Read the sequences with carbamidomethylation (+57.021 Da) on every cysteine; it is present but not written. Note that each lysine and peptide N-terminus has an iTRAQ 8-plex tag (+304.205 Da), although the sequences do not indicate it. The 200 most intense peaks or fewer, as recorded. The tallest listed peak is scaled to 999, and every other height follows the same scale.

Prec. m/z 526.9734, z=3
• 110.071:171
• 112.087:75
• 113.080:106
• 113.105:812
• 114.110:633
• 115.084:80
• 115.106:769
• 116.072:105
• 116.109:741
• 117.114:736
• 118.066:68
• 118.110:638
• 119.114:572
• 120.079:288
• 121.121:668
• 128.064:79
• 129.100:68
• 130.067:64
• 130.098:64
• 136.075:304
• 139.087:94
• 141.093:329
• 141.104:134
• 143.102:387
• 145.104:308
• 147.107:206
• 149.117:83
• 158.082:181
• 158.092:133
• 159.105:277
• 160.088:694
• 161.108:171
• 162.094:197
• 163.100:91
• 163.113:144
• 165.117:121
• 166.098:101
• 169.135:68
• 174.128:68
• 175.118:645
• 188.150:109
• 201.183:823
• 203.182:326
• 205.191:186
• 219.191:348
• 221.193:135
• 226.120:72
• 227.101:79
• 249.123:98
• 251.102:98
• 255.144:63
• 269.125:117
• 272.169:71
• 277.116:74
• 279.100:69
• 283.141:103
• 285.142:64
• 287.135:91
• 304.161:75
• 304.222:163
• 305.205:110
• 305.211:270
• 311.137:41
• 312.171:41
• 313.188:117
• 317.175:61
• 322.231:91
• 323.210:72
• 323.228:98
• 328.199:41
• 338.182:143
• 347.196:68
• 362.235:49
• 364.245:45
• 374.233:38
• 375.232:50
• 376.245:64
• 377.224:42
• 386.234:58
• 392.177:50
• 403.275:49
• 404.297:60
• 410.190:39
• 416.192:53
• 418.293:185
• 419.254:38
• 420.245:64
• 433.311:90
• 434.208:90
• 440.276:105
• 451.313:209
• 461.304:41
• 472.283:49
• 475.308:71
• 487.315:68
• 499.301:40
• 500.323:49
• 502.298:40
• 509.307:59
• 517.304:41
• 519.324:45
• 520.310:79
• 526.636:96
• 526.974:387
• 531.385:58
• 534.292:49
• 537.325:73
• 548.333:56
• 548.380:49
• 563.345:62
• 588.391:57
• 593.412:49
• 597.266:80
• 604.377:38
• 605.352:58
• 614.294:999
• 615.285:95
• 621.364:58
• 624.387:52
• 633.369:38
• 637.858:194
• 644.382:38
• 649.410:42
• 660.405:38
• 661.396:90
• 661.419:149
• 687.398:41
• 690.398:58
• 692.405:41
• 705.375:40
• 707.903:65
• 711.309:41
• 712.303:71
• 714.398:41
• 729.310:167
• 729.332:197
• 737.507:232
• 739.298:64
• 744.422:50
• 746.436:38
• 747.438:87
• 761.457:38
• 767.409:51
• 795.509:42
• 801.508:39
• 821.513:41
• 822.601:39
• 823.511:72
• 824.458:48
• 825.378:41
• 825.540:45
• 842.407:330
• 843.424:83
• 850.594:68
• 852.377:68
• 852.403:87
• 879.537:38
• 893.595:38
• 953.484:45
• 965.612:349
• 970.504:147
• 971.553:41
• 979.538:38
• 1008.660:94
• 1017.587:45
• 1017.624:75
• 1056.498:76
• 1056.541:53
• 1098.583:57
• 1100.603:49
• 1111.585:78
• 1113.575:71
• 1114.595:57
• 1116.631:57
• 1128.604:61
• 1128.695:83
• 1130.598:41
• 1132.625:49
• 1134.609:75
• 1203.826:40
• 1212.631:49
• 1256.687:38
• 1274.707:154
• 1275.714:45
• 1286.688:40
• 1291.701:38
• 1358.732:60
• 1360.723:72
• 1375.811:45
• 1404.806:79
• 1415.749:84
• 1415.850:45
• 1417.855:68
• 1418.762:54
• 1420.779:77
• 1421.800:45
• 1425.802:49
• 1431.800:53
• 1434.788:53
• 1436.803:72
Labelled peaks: Imm-R-NH3 = 112.087, reporter = 113.105, reporter = 114.110, reporter = 115.106, reporter = 116.109, reporter = 117.114, reporter = 118.110, reporter = 119.114, reporter = 121.121, Imm-Y = 136.075, y1-NH3 = 158.092, y1 = 175.118, y3 2+ = 226.120, y2-NH3 = 287.135, y2 = 304.161, cleaved tag = 305.211, y3-NH3 = 434.208, precursor 3+ = 526.974, y4-NH3 = 597.266, y4 = 614.294, y5-H2O = 711.309, y5-NH3 = 712.303, y5 = 729.310, b1 = 737.507, a2 = 822.601, y6-NH3 = 825.378, y6 = 842.407, b2 = 850.594, b3 = 965.612, b4 = 1128.695, b6 = 1404.806
Ranking: {"KIDYFER": "almost certain"}
Molecular formula: C59[13C]14H115N17[15N]2O19
Monoisotopic mass: 1577.9027 Da
Error: -2.7 ppm
Share of listed intensity explained: 40%
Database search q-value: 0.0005
Source protein: Eukaryotic translation initiation factor 3 subunit A (Eif3a, P23116)
Protein positions: 694-700

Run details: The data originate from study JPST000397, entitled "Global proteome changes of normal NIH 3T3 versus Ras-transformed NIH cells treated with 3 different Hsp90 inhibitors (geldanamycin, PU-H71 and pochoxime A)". In terms of species, the sample is from Mus musculus. Experimental condition: material: cultured fibroblast cells; time: 24 h treatment; medium: DMEM with 10% fetal bovine serum; mixed in run: normal NIH-3T3 and Ras-transformed NIH-3T3 cells treated with vehicle (DMSO), geldanamycin, PU-H71 or pochoxime A. enzyme=trypsin. Measured on TripleTOF 5600.